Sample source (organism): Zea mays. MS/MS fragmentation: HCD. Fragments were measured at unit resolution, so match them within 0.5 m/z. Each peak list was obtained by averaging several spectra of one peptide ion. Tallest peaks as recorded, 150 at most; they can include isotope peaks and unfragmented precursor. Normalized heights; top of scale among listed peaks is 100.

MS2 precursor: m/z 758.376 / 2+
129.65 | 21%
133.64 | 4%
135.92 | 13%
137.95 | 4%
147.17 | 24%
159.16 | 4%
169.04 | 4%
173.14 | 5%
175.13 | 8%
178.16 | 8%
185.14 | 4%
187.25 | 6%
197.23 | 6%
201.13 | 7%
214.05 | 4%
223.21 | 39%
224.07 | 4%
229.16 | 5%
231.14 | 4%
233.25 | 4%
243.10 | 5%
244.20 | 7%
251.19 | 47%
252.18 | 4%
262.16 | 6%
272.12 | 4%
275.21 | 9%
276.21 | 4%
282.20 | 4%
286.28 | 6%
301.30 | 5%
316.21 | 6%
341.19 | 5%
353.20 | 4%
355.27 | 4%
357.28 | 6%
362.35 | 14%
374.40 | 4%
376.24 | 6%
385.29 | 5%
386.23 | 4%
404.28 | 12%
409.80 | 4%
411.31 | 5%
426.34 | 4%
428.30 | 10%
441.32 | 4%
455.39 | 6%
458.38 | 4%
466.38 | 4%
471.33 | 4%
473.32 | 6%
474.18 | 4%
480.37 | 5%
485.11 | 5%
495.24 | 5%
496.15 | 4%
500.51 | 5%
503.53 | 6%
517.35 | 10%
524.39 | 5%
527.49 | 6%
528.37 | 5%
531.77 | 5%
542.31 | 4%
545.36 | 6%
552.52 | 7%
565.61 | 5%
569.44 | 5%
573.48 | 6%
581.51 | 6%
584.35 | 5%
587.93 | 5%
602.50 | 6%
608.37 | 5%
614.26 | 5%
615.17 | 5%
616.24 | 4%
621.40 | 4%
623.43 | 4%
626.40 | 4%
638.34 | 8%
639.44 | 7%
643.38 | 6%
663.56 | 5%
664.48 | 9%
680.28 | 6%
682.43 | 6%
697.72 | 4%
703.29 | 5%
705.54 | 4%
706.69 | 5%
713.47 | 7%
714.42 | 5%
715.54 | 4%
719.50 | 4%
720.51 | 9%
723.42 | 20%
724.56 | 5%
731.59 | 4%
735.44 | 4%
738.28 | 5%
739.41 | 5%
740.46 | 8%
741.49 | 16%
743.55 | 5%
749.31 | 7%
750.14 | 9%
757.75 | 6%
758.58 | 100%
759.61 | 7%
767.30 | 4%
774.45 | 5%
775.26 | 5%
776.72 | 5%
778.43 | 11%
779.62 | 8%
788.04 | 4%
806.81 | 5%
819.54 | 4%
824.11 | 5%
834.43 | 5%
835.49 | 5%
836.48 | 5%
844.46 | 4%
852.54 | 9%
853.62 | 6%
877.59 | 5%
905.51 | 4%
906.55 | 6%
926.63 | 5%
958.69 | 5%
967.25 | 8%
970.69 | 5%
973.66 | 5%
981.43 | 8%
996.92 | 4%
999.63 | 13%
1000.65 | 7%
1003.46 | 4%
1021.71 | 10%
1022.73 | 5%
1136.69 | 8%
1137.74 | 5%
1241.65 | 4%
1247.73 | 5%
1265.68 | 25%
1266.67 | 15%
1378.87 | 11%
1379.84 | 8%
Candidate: HLEDGSVNFIEGAK
Conf.: 0.99
Mods: none; Theoretical neutral mass: 1514.7365 Da; Intensity explained: 24%; Bonds covered: 10 of 13; Residues whose order the peaks leave open: H1-L2, G5-S6, G12-A13
Peak assignments:
- y1, 147.17
- y3, 275.21
- y4, 404.28
- y5, 517.35
- y6, 664.48
- y7, 778.43
- y8, 877.59
- y11, 1136.69
- y12, 1265.68
- b2, 251.19
- b4, 495.24
- b8, 852.54
- b11, 1241.65
- b2-H2O, 233.25
- b3-H2O, 362.35
- b8-H2O, 834.43
- a2, 223.21
- b8 isotope, 853.62
- y11 isotope, 1137.74
- y12 isotope, 1266.67